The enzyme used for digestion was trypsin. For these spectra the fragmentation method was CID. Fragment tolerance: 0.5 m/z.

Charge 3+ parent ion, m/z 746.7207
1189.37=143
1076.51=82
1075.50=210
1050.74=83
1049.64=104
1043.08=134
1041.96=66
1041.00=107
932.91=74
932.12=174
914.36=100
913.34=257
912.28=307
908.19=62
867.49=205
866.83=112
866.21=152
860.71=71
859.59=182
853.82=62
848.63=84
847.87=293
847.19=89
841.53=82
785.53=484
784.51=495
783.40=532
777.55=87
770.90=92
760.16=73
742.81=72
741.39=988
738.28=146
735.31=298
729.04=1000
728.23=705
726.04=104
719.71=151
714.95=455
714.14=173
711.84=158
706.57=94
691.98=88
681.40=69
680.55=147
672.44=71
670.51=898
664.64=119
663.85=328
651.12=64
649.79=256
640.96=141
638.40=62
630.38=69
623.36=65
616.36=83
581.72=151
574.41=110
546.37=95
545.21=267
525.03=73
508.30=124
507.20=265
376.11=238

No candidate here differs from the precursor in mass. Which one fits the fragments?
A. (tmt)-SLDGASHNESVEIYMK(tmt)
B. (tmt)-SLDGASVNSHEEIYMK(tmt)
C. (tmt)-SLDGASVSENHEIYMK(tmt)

Candidate C. Count of matched b and y ions: 13 for A, 15 for B and 18 for C.

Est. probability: 99%
Peak labels: 376.11 = y1, 507.20 = y2, 670.51 = y3, 783.40 = y4, 912.28 = y5, 1049.64 = y6, 847.87 = y13++, 545.21 = b3, 760.16 = b6, 859.59 = b7, 1075.50 = b9, 1189.37 = b10, 663.85 = b11++, 728.23 = b12++, 866.21 = b14++, 932.12 = b15++, 546.37 = b3 isotope, 860.71 = b7 isotope, 1050.74 = y6 isotope, 1076.51 = b9 isotope